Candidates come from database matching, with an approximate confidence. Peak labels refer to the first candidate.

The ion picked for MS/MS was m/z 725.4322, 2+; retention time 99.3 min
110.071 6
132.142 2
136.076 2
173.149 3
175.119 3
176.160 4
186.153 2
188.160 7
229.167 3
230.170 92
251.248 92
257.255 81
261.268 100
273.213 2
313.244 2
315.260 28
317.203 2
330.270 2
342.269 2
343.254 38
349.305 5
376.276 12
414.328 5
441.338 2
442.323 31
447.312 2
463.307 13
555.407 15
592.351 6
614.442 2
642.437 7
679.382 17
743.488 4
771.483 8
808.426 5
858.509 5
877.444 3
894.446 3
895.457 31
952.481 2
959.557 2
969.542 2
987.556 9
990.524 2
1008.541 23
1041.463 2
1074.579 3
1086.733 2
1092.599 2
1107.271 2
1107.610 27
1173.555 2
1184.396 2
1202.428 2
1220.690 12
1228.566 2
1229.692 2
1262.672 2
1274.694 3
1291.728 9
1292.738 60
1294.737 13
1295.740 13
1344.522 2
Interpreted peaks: tag ion (230.170), a1+ (315.260), b1+ (343.254), y1+ (376.276), a2+ (414.328), b2+ (442.323), y2+ (463.307), b3+ (555.407), y3+ (592.351), a4+ (614.442), b4+ (642.437), y4+ (679.382), a5+ (743.488), b5+ (771.483), y5+ (808.426), b6+ (858.509), y6-H2O+ (877.444), y6+ (895.457), a7+ (959.557), b7-H2O+ (969.542), b7+ (987.556), y7-H2O+ (990.524), y7+ (1008.541), b8+ (1074.579), y8+ (1107.610)
Peptide: (+229.16)-IVISESESK(+229.16) (confident, 99%)
Monoisotopic mass: 1448.8492 Da | Matched intensity: 46% | Bonds covered: 8 of 8 | Protein match: Armadillo repeat-containing domain-containing protein (MGAL_10B055326, A0A8B6CT71) | Species: Mytilus galloprovincialis | Measured neutral mass: 1448.850 Da

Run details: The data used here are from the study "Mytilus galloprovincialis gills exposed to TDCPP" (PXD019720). In terms of species, the sample is from Mytilus galloprovincialis. Digestion protease: trypsin. Instrument for these spectra: LTQ Orbitrap Elite.